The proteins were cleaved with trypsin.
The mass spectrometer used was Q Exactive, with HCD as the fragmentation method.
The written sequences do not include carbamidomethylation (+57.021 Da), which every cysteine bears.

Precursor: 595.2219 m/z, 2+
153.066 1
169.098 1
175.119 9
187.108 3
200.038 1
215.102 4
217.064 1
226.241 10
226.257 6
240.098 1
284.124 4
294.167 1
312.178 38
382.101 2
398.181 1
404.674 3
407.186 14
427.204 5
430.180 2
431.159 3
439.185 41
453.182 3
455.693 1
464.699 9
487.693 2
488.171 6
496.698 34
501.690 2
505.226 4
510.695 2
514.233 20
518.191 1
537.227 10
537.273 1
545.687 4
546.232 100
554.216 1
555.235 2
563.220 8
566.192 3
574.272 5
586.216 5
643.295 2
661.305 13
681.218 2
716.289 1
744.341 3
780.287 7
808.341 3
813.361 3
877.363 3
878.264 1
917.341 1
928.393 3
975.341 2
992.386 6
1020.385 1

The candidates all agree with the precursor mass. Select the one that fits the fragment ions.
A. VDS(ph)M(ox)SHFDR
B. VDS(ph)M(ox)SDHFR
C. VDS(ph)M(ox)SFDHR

Chosen: C (VDS(ph)M(ox)SFDHR).

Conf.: confident, 99%
Matched peaks: 546.23 = prec-H3PO4++ | 439.19 = y7-H3PO4++ | 312.18 = y2+ | 496.70 = y8-H3PO4++ | 661.31 = y5+ | 175.12 = y1+ | 563.22 = prec-CH4SO++ | 780.29 = b7-H3PO4+ | 992.39 = y8-H3PO4+ | 488.17 = y7++ | 586.22 = prec-H2O++ | 427.20 = y3+ | 574.27 = y4+ | 545.69 = y8++ | 215.10 = b2+ | 284.12 = b3-H3PO4+ | 808.34 = y6+ | 431.16 = b4-H3PO4+ | 877.36 = y7-H3PO4+ | 744.34 = y6-CH4SO+ | 187.11 = a2+ | 404.67 = y6++ | 382.10 = b3+ | 975.34 = y7+ | 643.30 = y5-H2O+ | 294.17 = y2-H2O+ | 878.26 = b7+ | 518.19 = b5-H3PO4+ | 917.34 = b8-H3PO4+